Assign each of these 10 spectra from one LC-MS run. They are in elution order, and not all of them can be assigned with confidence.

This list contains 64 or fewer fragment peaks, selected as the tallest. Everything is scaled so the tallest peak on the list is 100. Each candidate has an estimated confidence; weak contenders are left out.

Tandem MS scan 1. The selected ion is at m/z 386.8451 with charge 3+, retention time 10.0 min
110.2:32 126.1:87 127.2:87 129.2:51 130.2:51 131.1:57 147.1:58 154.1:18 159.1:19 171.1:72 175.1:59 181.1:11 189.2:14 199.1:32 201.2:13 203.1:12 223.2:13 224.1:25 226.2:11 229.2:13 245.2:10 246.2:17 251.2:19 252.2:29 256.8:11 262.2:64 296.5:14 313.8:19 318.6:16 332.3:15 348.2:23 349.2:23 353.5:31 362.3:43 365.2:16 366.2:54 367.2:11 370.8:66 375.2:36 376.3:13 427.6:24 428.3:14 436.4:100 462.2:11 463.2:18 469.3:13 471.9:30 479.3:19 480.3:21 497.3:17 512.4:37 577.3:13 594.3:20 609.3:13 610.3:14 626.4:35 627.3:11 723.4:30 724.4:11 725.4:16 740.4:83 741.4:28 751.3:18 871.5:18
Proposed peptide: ESAMNNHIDK 0.99
Peak assignments: 110.2 [imm H] | 129.2 [y1-H2O] | 147.1 [y1] | 189.2 [a2] | 199.1 [b2-H2O] | 245.2 [y2-NH3] | 256.8 [y4^2] | 262.2 [y2] | 313.8 [y5^2] | 370.8 [y6^2] | 375.2 [y3] | 376.3 [y3+i] | 436.4 [y7^2] | 471.9 [y8^2] | 512.4 [y4] | 609.3 [y5-NH3] | 626.4 [y5] | 627.3 [y5+i] | 740.4 [y6] | 741.4 [y6+i] | 871.5 [y7]

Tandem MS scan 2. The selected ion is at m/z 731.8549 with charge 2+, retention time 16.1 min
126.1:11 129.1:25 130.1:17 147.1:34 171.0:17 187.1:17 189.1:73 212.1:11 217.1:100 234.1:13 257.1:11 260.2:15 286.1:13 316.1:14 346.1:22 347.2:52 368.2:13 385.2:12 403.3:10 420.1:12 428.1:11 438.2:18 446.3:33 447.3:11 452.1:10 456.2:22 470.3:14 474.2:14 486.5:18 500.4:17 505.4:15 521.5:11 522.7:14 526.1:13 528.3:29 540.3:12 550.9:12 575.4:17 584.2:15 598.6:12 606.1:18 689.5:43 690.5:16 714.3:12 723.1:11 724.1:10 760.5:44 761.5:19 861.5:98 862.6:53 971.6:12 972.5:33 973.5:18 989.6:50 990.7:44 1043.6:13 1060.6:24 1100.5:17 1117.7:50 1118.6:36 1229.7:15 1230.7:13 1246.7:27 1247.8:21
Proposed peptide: SEEGAQTANEVSIK 0.99
Peak assignments: 129.1 [y1-H2O] | 147.1 [y1] | 189.1 [a2] | 217.1 [b2] | 260.2 [y2] | 346.1 [b3] | 347.2 [y3] | 385.2 [b4-H2O] | 403.3 [b4] | 446.3 [y4] | 447.3 [y4+i] | 456.2 [b5-H2O] | 474.2 [b5] | 575.4 [y5] | 689.5 [y6] | 690.5 [y6+i] | 723.1 [p-H2O^2] | 760.5 [y7] | 761.5 [y7+i] | 861.5 [y8] | 862.6 [y8+i] | 971.6 [y9-H2O] | 989.6 [y9] | 1043.6 [y10-NH3] | 1060.6 [y10] | 1117.7 [y11] | 1118.6 [y11+i] | 1229.7 [y12-NH3] | 1230.7 [y12-NH3+i] | 1246.7 [y12] | 1247.8 [y12+i]

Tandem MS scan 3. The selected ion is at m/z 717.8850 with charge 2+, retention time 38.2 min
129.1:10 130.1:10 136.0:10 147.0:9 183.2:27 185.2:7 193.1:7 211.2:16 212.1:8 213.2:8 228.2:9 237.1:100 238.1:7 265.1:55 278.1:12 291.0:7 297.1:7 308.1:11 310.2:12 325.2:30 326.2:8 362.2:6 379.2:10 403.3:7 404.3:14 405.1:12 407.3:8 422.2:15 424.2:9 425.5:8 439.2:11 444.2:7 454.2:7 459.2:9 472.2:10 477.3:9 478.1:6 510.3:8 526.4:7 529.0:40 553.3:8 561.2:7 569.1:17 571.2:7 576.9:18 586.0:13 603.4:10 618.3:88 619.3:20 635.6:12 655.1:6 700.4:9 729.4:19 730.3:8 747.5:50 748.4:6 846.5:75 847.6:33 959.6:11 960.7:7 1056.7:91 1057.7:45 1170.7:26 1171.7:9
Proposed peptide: TYNPIVEPVQFK 0.99
Peak assignments: 129.1 [y1-H2O] | 136.0 [imm Y] | 147.0 [y1] | 237.1 [a2] | 265.1 [b2] | 362.2 [b3-NH3] | 379.2 [b3] | 404.3 [y3-H2O] | 422.2 [y3] | 459.2 [b4-NH3] | 529.0 [y9^2] | 561.2 [a5] | 571.2 [b5-H2O] | 586.0 [y10^2] | 618.3 [y5] | 619.3 [y5+i] | 729.4 [y6-H2O] | 747.5 [y6] | 748.4 [y6+i] | 846.5 [y7] | 847.6 [y7+i] | 959.6 [y8] | 960.7 [y8+i] | 1056.7 [y9] | 1057.7 [y9+i] | 1170.7 [y10] | 1171.7 [y10+i]

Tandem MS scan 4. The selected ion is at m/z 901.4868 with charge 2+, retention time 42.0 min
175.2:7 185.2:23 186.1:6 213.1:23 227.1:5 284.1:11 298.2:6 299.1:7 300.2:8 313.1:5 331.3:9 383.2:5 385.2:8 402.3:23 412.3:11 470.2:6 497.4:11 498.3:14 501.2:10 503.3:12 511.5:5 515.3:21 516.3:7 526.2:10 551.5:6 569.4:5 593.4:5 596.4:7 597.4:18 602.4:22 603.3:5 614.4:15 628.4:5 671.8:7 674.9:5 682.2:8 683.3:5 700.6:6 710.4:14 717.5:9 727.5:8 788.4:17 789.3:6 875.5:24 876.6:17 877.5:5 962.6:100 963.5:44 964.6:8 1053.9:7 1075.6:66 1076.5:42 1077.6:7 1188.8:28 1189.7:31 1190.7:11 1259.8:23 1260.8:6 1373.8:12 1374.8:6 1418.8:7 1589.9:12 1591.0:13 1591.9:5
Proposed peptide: IVSQ(deam)NALISSADVTNIR 0.80; or IVSQN(deam)ALISSADVTNIR 0.20
Too few site-determining ions to place the modification firmly.
Peak assignments, assuming the first: 175.2 [y1] | 185.2 [a2] | 213.1 [b2] | 300.2 [b3] | 385.2 [y3-NH3] | 402.3 [y3] | 412.3 [b4-NH3] | 503.3 [y4] | 515.3 [a5] | 526.2 [b5-NH3] | 596.4 [b6-H2O] | 597.4 [b6-NH3] | 602.4 [y5] | 603.3 [y5+i] | 614.4 [b6] | 710.4 [b7-NH3] | 717.5 [y6] | 727.5 [b7] | 788.4 [y7] | 789.3 [y7+i] | 875.5 [y8] | 876.6 [y8+i] | 962.6 [y9] | 963.5 [y9+i] | 1075.6 [y10] | 1076.5 [y10+i] | 1188.8 [y11] | 1259.8 [y12] | 1260.8 [y12+i] | 1373.8 [y13] | 1374.8 [y13+i] | 1589.9 [y15] | 1591.0 [y15+i]

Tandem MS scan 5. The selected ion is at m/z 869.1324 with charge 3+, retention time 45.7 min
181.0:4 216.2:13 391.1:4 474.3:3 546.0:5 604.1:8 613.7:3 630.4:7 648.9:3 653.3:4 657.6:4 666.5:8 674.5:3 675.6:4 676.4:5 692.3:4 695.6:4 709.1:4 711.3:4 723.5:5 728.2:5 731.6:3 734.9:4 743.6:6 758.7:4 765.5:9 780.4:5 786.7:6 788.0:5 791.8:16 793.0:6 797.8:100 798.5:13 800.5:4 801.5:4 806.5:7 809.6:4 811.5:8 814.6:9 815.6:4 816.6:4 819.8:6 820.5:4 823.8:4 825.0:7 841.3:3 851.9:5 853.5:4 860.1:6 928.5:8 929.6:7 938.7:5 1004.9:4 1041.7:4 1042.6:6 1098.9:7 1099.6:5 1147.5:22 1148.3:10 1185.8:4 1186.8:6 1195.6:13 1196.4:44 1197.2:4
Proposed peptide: SQPPPVTKGDLNADGSINALDIAALK 0.90
Peak assignments: 216.2 [b2] | 630.4 [y6] | 765.5 [y23^3] | 797.8 [y24^3] | 814.6 [y8] | 815.6 [y8+i] | 928.5 [y9] | 1041.7 [y10] | 1098.9 [y22^2] | 1147.5 [y23^2] | 1185.8 [y12] | 1195.6 [y24^2]

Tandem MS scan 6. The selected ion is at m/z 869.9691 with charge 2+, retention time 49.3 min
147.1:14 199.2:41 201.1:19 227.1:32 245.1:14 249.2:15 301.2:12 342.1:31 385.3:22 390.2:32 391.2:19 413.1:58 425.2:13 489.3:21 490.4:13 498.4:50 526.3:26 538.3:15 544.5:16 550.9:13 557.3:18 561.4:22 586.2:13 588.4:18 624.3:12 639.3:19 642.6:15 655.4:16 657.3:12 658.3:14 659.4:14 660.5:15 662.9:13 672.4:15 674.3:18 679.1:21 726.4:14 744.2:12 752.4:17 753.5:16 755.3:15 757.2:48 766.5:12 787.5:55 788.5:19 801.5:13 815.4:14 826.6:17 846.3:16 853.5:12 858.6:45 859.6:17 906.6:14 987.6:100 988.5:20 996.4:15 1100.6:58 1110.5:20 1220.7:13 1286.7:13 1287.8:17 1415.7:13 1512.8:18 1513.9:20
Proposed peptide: ILPEDALEAGAAVVGTGR 0.99
Peak assignments: 199.2 [a2] | 227.1 [b2] | 390.2 [y4] | 489.3 [y5] | 550.9 [y12^2] | 588.4 [y6] | 639.3 [b6] | 659.4 [y7] | 752.4 [b7] | 757.2 [y16^2] | 787.5 [y9] | 788.5 [y9+i] | 853.5 [a8] | 858.6 [y10] | 859.6 [y10+i] | 987.6 [y11] | 988.5 [y11+i] | 1100.6 [y12] | 1286.7 [y14] | 1415.7 [y15] | 1512.8 [y16] | 1513.9 [y16+i]

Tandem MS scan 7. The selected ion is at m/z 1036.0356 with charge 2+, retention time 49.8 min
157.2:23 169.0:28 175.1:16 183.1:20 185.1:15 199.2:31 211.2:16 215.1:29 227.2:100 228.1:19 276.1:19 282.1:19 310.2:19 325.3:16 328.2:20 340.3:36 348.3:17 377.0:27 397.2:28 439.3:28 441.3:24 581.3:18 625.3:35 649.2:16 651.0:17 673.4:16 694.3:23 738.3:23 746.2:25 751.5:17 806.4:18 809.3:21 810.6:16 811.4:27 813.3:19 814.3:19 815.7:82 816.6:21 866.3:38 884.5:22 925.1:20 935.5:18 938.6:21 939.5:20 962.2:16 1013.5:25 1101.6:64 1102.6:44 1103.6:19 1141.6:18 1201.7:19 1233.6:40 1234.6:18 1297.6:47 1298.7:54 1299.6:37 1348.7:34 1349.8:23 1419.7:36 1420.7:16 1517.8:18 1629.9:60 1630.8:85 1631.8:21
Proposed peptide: LLLTPLADGYEASTSVYEK picked at isotope +1 0.99
Peak assignments: 199.2 [a2] | 227.2 [b2] | 276.1 [y2] | 340.3 [b3] | 439.3 [y3] | 441.3 [b4] | 625.3 [y5] | 806.4 [y15-H2O^2] | 813.3 [y7] | 815.7 [y15^2] | 866.3 [y16^2] | 884.5 [y8] | 1013.5 [y9] | 1233.6 [y11] | 1234.6 [y11+i] | 1348.7 [y12] | 1349.8 [y12+i] | 1419.7 [y13] | 1420.7 [y13+i] | 1629.9 [y15]

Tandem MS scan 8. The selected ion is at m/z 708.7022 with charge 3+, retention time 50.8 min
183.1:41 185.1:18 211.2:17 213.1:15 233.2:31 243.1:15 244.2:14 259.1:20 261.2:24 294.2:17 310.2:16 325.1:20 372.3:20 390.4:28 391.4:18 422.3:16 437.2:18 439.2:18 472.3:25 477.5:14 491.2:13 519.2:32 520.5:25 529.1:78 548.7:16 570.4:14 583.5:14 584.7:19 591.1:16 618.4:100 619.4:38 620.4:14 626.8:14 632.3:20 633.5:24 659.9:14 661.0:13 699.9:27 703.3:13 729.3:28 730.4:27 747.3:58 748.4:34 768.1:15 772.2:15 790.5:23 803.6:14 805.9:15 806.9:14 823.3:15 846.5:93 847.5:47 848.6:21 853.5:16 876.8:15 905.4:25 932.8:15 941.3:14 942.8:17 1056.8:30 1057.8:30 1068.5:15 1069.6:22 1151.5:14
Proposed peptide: FIEEIGTYN(deam)PIVEPVQFK 0.85
Peak assignments: 233.2 [a2] | 243.1 [b2-H2O] | 261.2 [b2] | 294.2 [y2] | 372.3 [b3-H2O] | 390.4 [b3] | 422.3 [y3] | 519.2 [b4] | 529.1 [y9^2] | 583.5 [b10^2] | 618.4 [y5] | 619.4 [y5+i] | 632.3 [b5] | 747.3 [y6 or y13^2] | 790.5 [b7] | 803.6 [y14^2] | 846.5 [y7] | 847.5 [y7+i] | 932.8 [y16^2] | 1056.8 [y9] | 1068.5 [b9]

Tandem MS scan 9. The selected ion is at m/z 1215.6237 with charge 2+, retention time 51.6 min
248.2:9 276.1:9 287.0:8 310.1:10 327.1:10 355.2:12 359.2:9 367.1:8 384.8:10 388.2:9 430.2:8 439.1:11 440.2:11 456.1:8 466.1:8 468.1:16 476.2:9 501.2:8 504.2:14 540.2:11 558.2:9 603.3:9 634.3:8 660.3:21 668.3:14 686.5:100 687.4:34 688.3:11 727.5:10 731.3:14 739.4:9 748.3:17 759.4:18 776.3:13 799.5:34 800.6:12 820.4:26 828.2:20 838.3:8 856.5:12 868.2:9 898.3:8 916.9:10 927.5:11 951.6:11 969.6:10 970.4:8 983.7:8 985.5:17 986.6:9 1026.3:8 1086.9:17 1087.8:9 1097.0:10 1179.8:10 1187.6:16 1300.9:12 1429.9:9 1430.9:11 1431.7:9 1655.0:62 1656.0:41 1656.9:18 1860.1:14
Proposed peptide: GN(deam)NDVAGFPQELTTSVIPLVETK 0.65; or GNN(deam)DVAGFPQELTTSVIPLVETK 0.35
Too few site-determining ions to place the modification firmly.
Peak assignments, assuming the first: 248.2 [y2] | 287.0 [b3] | 359.2 [y3-H2O] | 476.2 [y4] | 501.2 [b5] | 686.5 [y6] | 687.4 [y6+i] | 748.3 [a8] | 759.4 [b8-NH3] | 776.3 [b8] | 799.5 [y7] | 800.6 [y7+i] | 828.2 [y15^2] | 856.5 [b9-NH3] | 985.5 [y9] | 986.6 [y9+i] | 1086.9 [y10] | 1087.8 [y10+i] | 1187.6 [y11] | 1300.9 [y12] | 1429.9 [y13] | 1655.0 [y15] | 1656.0 [y15+i]

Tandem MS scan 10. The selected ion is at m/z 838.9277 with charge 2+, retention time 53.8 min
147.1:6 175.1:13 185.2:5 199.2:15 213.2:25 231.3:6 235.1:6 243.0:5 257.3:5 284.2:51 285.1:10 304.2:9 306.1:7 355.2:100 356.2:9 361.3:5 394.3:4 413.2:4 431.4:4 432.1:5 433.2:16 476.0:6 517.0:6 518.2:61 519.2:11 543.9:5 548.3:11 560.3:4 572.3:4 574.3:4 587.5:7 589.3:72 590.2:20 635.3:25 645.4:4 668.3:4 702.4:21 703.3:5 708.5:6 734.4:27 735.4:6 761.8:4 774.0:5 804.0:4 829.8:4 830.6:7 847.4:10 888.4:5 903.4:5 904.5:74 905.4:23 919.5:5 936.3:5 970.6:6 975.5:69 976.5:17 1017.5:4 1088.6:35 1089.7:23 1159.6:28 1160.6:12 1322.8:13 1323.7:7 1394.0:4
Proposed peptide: (fo)-IAAAYAIAGLVSDEER 0.90
Peak assignments: 175.1 [y1] | 185.2 [a2] | 213.2 [b2] | 284.2 [b3] | 304.2 [y2] | 355.2 [b4] | 356.2 [b4+i] | 433.2 [y3] | 518.2 [b5] | 519.2 [b5+i] | 548.3 [y4] | 589.3 [b6] | 590.2 [b6+i] | 635.3 [y5] | 702.4 [b7] | 703.3 [b7+i] | 734.4 [y6] | 735.4 [y6+i] | 847.4 [y7] | 904.5 [y8] | 905.4 [y8+i] | 975.5 [y9] | 976.5 [y9+i] | 1088.6 [y10] | 1089.7 [y10+i] | 1159.6 [y11] | 1160.6 [y11+i] | 1322.8 [y12] | 1323.7 [y12+i]

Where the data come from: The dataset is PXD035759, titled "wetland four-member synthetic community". Conditions of this sample: organism: Ruminiclostridium cellulolyticum + Desulfovibrio vulgaris + Methanospirillum hungatei + Methanosaeta concilii; strain: H10 + Hildenborough + JF-1 + GP6; material: cells (quad-culture cell pellet); medium: modified VM medium with 10 g/L cellulose. The proteins were cleaved with trypsin. Tandem mass spectra were obtained on LTQ Orbitrap Elite by means of HCD fragmentation. Fragment tolerance: 0.5 m/z.